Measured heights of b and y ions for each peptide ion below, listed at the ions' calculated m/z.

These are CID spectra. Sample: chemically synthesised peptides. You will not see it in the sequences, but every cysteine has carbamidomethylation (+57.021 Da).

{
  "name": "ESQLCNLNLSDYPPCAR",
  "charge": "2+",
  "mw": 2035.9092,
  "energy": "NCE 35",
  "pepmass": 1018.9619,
  "peak_list": [[503.239, 6, "y4"], [539.753, 2, "y9^2"], [600.292, 100, "y5"], [763.356, 20, "y6"], [845.382, 4, "b7"], [846.895, 2, "y14^2"], [878.383, 8, "y7"], [910.925, 3, "y15^2"], [959.425, 3, "b8"], [965.415, 26, "y8"], [1072.509, 8, "b9"], [1078.499, 8, "y9"], [1159.541, 2, "b10"], [1192.542, 16, "y10"], [1274.568, 10, "b11"], [1305.626, 3, "y11"], [1419.669, 16, "y12"], [1437.631, 29, "b12"], [1534.684, 1, "b13"], [1579.699, 5, "y13"], [1862.805, 2, "b16"]]
}

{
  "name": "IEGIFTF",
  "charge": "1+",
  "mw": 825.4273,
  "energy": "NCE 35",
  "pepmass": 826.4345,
  "peak_list": [[243.134, 10, "b2"], [267.134, 6, "y2"], [300.155, 35, "b3"], [413.239, 52, "b4"], [414.202, 44, "y3"], [527.286, 6, "y4"], [560.308, 92, "b5"], [584.308, 23, "y5"], [661.356, 100, "b6"], [713.350, 12, "y6"]]
}

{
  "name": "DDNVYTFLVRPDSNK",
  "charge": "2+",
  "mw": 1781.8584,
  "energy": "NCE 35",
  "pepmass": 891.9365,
  "peak_list": [[345.104, 12, "b3"], [348.188, 26, "y3"], [444.173, 16, "b4"], [463.215, 4, "y4"], [538.298, 2, "y9^2"], [560.267, 42, "y5"], [588.822, 4, "y10^2"], [607.236, 8, "b5"], [660.833, 2, "b11^2"], [670.354, 31, "y11^2"], [708.284, 8, "b6"], [716.369, 100, "y6"], [718.346, 2, "b12^2"], [719.888, 8, "y12^2"], [761.862, 1, "b13^2"], [776.910, 93, "y13^2"], [815.437, 54, "y7"], [818.884, 6, "b14^2"], [834.423, 74, "y14^2"], [855.352, 13, "b7"], [928.521, 45, "y8"], [968.436, 13, "b8"], [1067.504, 11, "b9"], [1075.589, 47, "y9"], [1176.637, 70, "y10"], [1223.605, 70, "b10"], [1320.658, 3, "b11"], [1339.700, 66, "y11"], [1435.685, 55, "b12"], [1438.769, 2, "y12"], [1522.717, 6, "b13"], [1636.760, 7, "b14"]]
}

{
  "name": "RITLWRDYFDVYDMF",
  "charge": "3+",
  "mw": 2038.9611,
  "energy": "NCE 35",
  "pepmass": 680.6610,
  "peak_list": [[297.127, 3, "y2"], [412.154, 2, "y3"], [552.801, 1, "b8^2"], [575.217, 5, "y4"], [626.335, 14, "b9^2"], [733.383, 33, "b11^2"], [814.915, 21, "b12^2"], [872.428, 77, "b13^2"], [937.948, 100, "b14^2"]]
}

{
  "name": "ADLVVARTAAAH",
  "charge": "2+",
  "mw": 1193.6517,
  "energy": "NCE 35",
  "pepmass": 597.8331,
  "peak_list": [[227.114, 5, "y2"], [298.151, 5, "y3"], [300.155, 11, "b3"], [369.188, 2, "y4"], [399.224, 15, "b4"], [413.743, 1, "b8^2"], [448.259, 12, "y9^2"], [449.261, 2, "b9^2"], [470.236, 8, "y5"], [484.780, 2, "b10^2"], [498.292, 4, "b5"], [504.801, 100, "y10^2"], [520.298, 5, "b11^2"], [562.315, 9, "y11^2"], [569.329, 4, "b6"], [626.337, 8, "y6"], [697.374, 25, "y7"], [725.430, 5, "b7"], [796.442, 36, "y8"], [826.478, 2, "b8"], [895.511, 8, "y9"], [897.515, 13, "b9"], [968.552, 17, "b10"], [1039.589, 76, "b11"]]
}

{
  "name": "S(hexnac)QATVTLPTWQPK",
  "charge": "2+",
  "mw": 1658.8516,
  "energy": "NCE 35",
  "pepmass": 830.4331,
  "peak_list": [[244.166, 4, "y2"], [372.224, 5, "y3"], [490.214, 2, "b3"], [558.303, 2, "y4"], [591.262, 1, "b4"], [621.348, 2, "y11^2"], [659.351, 2, "y5"], [685.377, 2, "y12^2"], [690.330, 1, "b5"], [756.404, 100, "y6"], [791.378, 2, "b6"], [869.488, 21, "y7"], [970.536, 67, "y8"], [1069.604, 13, "y9"], [1170.652, 13, "y10"], [1241.689, 13, "y11"], [1416.701, 1, "b11"]]
}

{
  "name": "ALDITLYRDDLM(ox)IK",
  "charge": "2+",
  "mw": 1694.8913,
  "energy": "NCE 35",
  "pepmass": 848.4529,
  "peak_list": [[520.316, 38, "y4"], [635.343, 19, "y5"], [642.337, 12, "y10^2"], [698.879, 56, "y11^2"], [750.370, 6, "y6"], [756.392, 12, "y12^2"], [790.435, 31, "b7"], [946.536, 6, "b8"], [1061.563, 31, "b9"], [1069.535, 12, "y8"], [1176.589, 100, "b10"], [1182.619, 6, "y9"], [1283.666, 12, "y10"], [1289.674, 19, "b11"], [1436.709, 19, "b12"], [1549.793, 12, "b13"]]
}

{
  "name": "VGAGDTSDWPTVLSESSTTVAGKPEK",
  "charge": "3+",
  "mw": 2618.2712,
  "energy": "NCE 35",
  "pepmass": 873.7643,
  "peak_list": [[373.208, 10, "y3"], [400.183, 6, "b5"], [465.766, 2, "y9^2"], [501.303, 4, "y4"], [552.798, 3, "y11^2"], [558.325, 8, "y5"], [588.262, 3, "b7"], [617.320, 3, "y12^2"], [629.362, 9, "y6"], [660.836, 4, "y13^2"], [703.289, 11, "b8"], [717.378, 6, "y14^2"], [728.430, 6, "y7"], [766.912, 4, "y15^2"], [817.436, 5, "y16^2"], [829.478, 9, "y8"], [865.962, 47, "y17^2"], [889.369, 7, "b9"], [930.525, 5, "y9"], [959.002, 89, "y18^2"], [986.421, 3, "b10"], [1016.515, 63, "y19^2"], [1017.557, 7, "y10"], [1060.031, 100, "y20^2"], [1087.469, 3, "b11"], [1104.589, 8, "y11"], [1110.555, 86, "y21^2"], [1168.069, 32, "y22^2"], [1186.537, 6, "b12"], [1196.579, 55, "y23^2"], [1232.098, 11, "y24^2"], [1233.632, 3, "y12"], [1237.090, 1, "b25^2"], [1260.609, 13, "y25^2"], [1299.622, 4, "b13"], [1320.664, 7, "y13"], [1386.654, 3, "b14"], [1433.748, 5, "y14"], [1515.696, 2, "b15"], [1730.917, 1, "y17"]]
}

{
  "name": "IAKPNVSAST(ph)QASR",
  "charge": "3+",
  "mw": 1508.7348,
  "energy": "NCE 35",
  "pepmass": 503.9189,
  "peak_list": [[157.115, 7, "b3^2"], [167.098, 1, "y3^2"], [175.119, 30, "y1"], [185.128, 17, "b2"], [205.642, 1, "b4^2"], [231.127, 2, "y4^2"], [262.151, 79, "y2"], [262.663, 11, "b5^2"], [312.197, 18, "b6^2"], [313.223, 15, "b3"], [321.634, 1, "y5^2"], [333.188, 100, "y3"], [355.713, 32, "b7^2"], [365.150, 33, "y6^2"], [391.232, 31, "b8^2"], [400.669, 32, "y7^2"], [410.276, 57, "b4"], [434.748, 39, "b9^2"], [444.185, 60, "y8^2"], [461.247, 47, "y4"], [493.719, 21, "y9^2"], [524.319, 7, "b5"], [525.255, 3, "b10^2"], [550.740, 22, "y10^2"], [589.284, 18, "b11^2"], [599.267, 56, "y11^2"], [623.388, 40, "b6"], [624.803, 46, "b12^2"], [642.261, 26, "y5"], [663.314, 71, "y12^2"], [668.319, 34, "b13^2"], [698.833, 52, "y13^2"], [710.420, 36, "b7"], [729.293, 49, "y6"], [781.457, 29, "b8"], [800.330, 26, "y7"], [868.489, 7, "b9"], [887.362, 9, "y8"], [1049.503, 6, "b10"]]
}

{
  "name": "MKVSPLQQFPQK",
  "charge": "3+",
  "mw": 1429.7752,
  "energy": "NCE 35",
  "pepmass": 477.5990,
  "peak_list": [[147.113, 4, "y1"], [260.143, 20, "b2"], [272.152, 8, "b5^2"], [275.171, 3, "y2"], [324.179, 7, "y5^2"], [328.694, 62, "b6^2"], [359.211, 7, "b3"], [372.224, 42, "y3"], [388.208, 32, "y6^2"], [392.723, 100, "b7^2"], [444.751, 3, "y7^2"], [446.243, 24, "b4"], [456.752, 51, "b8^2"], [493.277, 38, "y8^2"], [519.293, 50, "y4"], [530.286, 35, "b9^2"], [536.793, 10, "y9^2"], [543.296, 4, "b5"], [578.813, 4, "b10^2"], [586.327, 37, "y10^2"], [642.842, 46, "b11^2"], [647.351, 97, "y5"], [650.375, 41, "y11^2"], [656.380, 37, "b6"], [775.410, 57, "y6"], [784.439, 11, "b7"], [912.497, 4, "b8"]]
}